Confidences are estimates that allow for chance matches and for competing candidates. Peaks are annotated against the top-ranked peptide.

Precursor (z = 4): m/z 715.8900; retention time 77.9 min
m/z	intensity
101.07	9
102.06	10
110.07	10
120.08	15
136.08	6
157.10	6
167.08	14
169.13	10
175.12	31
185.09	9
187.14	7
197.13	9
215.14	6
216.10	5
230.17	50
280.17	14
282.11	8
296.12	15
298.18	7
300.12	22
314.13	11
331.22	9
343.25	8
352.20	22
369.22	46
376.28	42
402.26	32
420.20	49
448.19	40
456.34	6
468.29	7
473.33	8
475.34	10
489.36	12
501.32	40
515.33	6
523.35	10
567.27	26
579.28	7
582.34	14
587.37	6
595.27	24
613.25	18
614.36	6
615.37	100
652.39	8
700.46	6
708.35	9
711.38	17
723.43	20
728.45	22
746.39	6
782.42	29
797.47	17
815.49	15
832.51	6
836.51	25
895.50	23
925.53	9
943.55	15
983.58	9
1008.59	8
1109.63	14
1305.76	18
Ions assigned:
mz,ion
101.07,immonium Q
102.06,immonium E
157.10,internal PS-CO
167.08,internal PS-H2O
169.13,internal PV-CO
175.12,y1
185.09,internal PS
187.14,internal TI-CO
197.13,internal PV
215.14,internal TI
216.10,internal SQ
230.17,whole tag
280.17,internal PVT-H2O
282.11,internal PSD-H2O
296.12,internal PSE-H2O
298.18,internal PVT
300.12,internal PSD
314.13,internal PSE
331.22,b1
352.20,y3-NH3
369.22,y3
402.26,b2
468.29,y4
473.33,a3
501.32,b3
582.34,y5
587.37,a4
613.25,internal PSEPSD
615.37,b4
700.46,a5
711.38,y6
728.45,b5
782.42,y7
797.47,b6-H2O
815.49,b6
895.50,y8
925.53,b7-H2O
943.55,b7
1008.59,y9
1109.63,y10
1305.76,y12
Proposed peptide: (tmt)-TAVNISQPSEPSDPVTILAENVPPR
Chance of being right: 99%
Formula: C122[13C]4H207N32[15N]O42
Precursor mass error: +4.5 ppm
Share of listed intensity explained: 67%
Backbone bonds with an ion: 17 of 24
Source protein: Titin (Ttn, A2ASS6)
Species: Mus musculus
Order not shown by the fragments: P8-D13, P14-V15

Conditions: Species sampled: Mus musculus. Experimental condition: material: skeletal muscle. Cleavage enzyme: trypsin. Spectra from Q Exactive HF.